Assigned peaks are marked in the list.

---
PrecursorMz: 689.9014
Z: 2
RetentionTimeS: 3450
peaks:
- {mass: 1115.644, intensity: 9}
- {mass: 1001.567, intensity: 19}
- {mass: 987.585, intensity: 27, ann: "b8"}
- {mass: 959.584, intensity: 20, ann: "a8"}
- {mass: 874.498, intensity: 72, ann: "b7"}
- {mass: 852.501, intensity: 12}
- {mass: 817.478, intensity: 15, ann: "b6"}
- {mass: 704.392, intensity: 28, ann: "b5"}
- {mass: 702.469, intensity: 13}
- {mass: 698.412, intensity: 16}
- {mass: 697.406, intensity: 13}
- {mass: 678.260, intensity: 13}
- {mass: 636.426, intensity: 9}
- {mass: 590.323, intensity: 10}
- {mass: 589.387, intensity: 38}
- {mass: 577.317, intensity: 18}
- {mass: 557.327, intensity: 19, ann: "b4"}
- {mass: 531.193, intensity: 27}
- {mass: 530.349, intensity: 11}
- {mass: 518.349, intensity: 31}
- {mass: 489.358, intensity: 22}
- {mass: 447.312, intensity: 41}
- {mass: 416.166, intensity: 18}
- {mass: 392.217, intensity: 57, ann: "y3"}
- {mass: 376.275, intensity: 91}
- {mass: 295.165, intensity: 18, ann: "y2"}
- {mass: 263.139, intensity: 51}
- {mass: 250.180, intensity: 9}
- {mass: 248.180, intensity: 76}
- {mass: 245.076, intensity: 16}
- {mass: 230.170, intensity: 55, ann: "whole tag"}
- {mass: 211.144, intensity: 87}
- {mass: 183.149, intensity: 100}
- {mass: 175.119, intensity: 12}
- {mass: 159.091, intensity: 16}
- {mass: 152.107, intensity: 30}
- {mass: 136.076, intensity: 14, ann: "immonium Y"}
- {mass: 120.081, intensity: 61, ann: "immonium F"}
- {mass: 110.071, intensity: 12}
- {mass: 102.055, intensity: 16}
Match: (tmt)-AAANFLGLPLY - 0.99
Modified residues: a TMT 6/10/11-plex tag on the N-terminus
Elemental formula: C64[13C]4H104N13[15N]O16
Mass error: +1.7 ppm
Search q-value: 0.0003
Protein: Enolase (eno, A0A6P1ZJP1)
Location: 121-131
Observed mass: 1377.788 Da

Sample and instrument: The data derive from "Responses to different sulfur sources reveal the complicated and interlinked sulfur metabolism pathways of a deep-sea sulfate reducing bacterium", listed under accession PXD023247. Sample from Oceanidesulfovibrio marinus. Protein digestion was performed with trypsin. Instrument = Q Exactive Plus; fragmentation = HCD.